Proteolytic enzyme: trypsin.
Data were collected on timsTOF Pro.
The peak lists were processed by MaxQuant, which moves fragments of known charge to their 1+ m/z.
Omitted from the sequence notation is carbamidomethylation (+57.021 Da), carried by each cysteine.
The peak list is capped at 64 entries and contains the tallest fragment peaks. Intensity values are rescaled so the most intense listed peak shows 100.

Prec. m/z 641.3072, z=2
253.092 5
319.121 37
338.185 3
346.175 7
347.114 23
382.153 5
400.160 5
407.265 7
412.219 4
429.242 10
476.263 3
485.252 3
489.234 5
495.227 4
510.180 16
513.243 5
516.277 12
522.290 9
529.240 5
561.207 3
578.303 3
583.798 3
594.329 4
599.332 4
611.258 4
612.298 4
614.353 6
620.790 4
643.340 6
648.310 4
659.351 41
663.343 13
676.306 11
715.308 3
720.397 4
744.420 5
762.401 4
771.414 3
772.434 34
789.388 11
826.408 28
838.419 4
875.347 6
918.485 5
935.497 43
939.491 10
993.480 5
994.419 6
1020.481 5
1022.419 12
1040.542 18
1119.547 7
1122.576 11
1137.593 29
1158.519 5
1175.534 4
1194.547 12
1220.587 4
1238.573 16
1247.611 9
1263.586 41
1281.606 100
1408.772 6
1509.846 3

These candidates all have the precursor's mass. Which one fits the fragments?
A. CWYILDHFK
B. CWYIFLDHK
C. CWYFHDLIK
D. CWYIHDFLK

D: CWYIHDFLK.

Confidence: very high, 99%
Labelled peaks:
1281.61,precursor
935.50,y7
659.35,y5
319.12,a2
772.43,y6
347.11,b2
510.18,b3
1022.42,b7
522.29,y4
407.27,y3
875.35,b6
994.42,a7
513.24,IHDF internal
529.24,YIHD internal
400.16,HDF internal